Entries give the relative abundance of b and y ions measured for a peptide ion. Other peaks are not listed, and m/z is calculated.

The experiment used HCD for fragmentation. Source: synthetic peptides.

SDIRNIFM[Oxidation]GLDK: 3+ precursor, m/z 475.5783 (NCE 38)
147.113	43	y1
203.066	24	b2
236.629	2	b4^2+
262.140	77	y2
293.651	3	b5^2+
350.193	3	b6^2+
363.678	2	y6^2+
375.224	14	y3
432.245	63	y4
472.251	31	b4
555.292	5	y9^2+
579.281	42	y5
586.294	100	b5
611.834	10	y10^2+
669.348	4	y11^2+
699.378	45	b6
726.349	16	y6
846.447	14	b7
953.476	1	y8

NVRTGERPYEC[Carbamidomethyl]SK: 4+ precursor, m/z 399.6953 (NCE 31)
147.113	31	y1
197.591	6	y3^2+
234.145	39	y2
392.171	6	y6^2+
394.175	67	y3
461.554	100	y11^3+
470.221	20	y7^2+
494.577	71	y12^3+
523.218	23	y4
528.289	18	b5
534.743	42	y8^2+
537.278	43	b9^2+
563.253	49	y9^2+
613.777	26	y10^2+
686.281	4	y5
783.334	11	y6

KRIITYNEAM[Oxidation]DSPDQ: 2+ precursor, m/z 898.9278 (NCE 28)
147.076	11	y1
262.103	9	y2
285.203	3	b2
359.156	100	y3
398.287	4	b3
446.188	27	y4
511.371	17	b4
545.306	5	b9^2+
561.215	4	y5
612.419	7	b5
618.824	4	b10^2+
676.337	18	b11^2+
708.250	4	y6
719.853	24	b12^2+
768.380	9	b13^2+
775.482	10	b6
779.288	5	y7
825.893	61	b14^2+
889.525	9	b7
1018.568	16	b8
1089.605	17	b9
1236.641	10	b10
1351.667	14	b11
1438.699	22	b12

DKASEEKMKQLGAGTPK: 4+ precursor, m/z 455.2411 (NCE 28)
147.113	15	y1
237.140	2	y5^2+
244.129	11	b2
244.166	32	y2
265.650	3	y6^2+
315.166	6	b3
322.192	5	y7^2+
386.894	4	y11^3+
392.529	6	b10^3+
402.235	14	y4
429.908	40	y12^3+
430.224	33	b11^3+
449.231	14	b12^3+
450.269	16	y9^2+
460.213	3	b8^2+
473.272	27	y5
491.917	4	b14^3+
501.933	11	y14^3+
515.789	19	y10^2+
524.261	21	b9^2+
525.612	100	y15^3+
530.293	78	y6
531.241	15	b5
557.951	4	b16^3+
568.310	5	y16^3+
579.837	8	y11^2+
588.290	17	b10^2+
643.377	21	y7
660.284	4	b6
673.343	4	b12^2+
708.861	5	b13^2+
708.879	5	y13^2+
737.372	5	b14^2+
771.436	3	y8
787.896	9	b15^2+
787.914	9	y15^2+

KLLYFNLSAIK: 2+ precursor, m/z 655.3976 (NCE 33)
147.113	84	y1
242.186	27	b2
260.197	35	y2
331.234	13	y3
355.270	23	b3
418.266	31	y4
645.393	18	y6
792.461	46	y7
955.525	70	y8
1050.598	29	b9
1068.609	100	y9
1163.682	13	b10
1181.693	32	y10

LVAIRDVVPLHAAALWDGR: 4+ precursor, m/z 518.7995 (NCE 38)
175.119	11	y1
213.160	21	b2
232.140	100	y2
284.197	3	b3
347.167	14	y3
498.754	32	y9^2+
533.247	23	y4
603.823	8	y11^2+
607.374	4	b11^2+
620.680	14	y17^3+
642.893	8	b12^2+
646.331	21	y5
653.702	4	y18^3+
668.409	5	b6
678.411	3	b13^2+
713.930	2	b14^2+
717.368	40	y6
767.477	8	b7
788.405	78	y7
859.442	93	y8
866.546	17	b8
963.599	35	b9
996.501	18	y9
1076.683	5	b10
1109.585	3	y10
1206.638	3	y11